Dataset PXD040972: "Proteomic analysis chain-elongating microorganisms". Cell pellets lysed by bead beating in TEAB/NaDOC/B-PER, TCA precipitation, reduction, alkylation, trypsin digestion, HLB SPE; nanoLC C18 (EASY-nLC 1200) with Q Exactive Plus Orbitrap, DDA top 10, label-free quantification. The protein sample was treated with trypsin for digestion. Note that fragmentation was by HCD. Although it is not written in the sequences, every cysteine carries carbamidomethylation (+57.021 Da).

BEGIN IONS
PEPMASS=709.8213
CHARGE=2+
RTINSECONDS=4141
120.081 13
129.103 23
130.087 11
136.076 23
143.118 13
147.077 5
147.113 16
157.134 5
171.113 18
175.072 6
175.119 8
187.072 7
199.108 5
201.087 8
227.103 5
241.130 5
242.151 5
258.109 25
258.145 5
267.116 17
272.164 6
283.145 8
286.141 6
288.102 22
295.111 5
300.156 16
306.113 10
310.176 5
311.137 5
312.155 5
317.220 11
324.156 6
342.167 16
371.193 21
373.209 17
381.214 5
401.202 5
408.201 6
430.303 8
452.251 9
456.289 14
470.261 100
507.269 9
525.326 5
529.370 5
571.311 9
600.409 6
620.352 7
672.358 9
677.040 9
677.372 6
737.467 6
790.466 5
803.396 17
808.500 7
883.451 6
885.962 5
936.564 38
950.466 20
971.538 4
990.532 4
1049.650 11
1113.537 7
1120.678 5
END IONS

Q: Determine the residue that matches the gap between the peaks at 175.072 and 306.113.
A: With a residue mass of 131.040, methionine (M) matches the gap of 131.041.

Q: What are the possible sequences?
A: SSMYFMTTPPEK
Match probability: 99%

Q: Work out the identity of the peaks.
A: 120.081 = immonium F, 129.103 = y1-H2O, 130.087 = y1-NH3, 136.076 = immonium Y, 147.077 = a2, 147.113 = y1, 175.072 = b2, 199.108 = int TP, 227.103 = int PE, 258.145 = y2-H2O, 267.116 = int MY-CO, 283.145 = int YF-CO, 288.102 = b3-H2O, 295.111 = int MY, 306.113 = b3, 311.137 = int YF, 324.156 = int PPE, 373.209 = y3, 452.251 = y4-H2O, 470.261 = y4, 571.311 = y5, 672.358 = y6, 803.396 = y7, 950.466 = y8, 1113.537 = y9
Further peaks fit a co-eluting peptide: IGEAIGAAHAVIGLK [z=2] - 171.113 = b2, 300.156 = b3, 317.220 = y3, 371.193 = b4, 430.303 = y4, 529.370 = y5, 600.409 = y6, 737.467 = y7, 808.500 = y8, 936.564 = y10, 990.532 = b11, 1049.650 = y11